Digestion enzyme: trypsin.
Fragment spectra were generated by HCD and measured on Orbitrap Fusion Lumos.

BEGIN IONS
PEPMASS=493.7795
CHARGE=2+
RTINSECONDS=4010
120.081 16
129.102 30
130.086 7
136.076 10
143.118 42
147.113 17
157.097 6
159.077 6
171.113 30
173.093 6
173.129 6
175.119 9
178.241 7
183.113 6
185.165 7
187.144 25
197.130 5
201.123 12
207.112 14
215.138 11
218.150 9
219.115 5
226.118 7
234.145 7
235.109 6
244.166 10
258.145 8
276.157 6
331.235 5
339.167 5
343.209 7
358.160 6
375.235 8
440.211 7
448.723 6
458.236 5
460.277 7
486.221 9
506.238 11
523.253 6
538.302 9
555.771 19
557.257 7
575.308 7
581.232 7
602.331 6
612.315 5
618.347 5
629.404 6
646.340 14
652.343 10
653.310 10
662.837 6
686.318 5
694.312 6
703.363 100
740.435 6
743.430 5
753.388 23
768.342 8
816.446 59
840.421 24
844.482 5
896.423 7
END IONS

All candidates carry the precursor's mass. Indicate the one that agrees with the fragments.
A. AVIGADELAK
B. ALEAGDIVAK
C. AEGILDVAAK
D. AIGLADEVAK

A fits best. Count the b and y ions that match: 9 for A, 3 for B, 2 for C and 2 for D.

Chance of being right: 99%
Ions assigned:
129.102: y(1)-H2O
130.086: y(1)-NH3
143.118: a(2)
147.113: y(1)
171.113: b(2)
201.123: y(2)-NH3
218.150: y(2)
331.235: y(3)
358.160: int DEL
460.277: y(4)
575.308: y(5)
646.340: y(6)
703.363: y(7)
816.446: y(8)
Looks chimeric with: FSTNYLSR, charge 2, m/z 494.25; its peaks: y(1) 175.119, b(2) 235.109, y(3) 375.235, y(4) 538.302, y(5) 652.343, y(6) 753.388, y(7) 840.421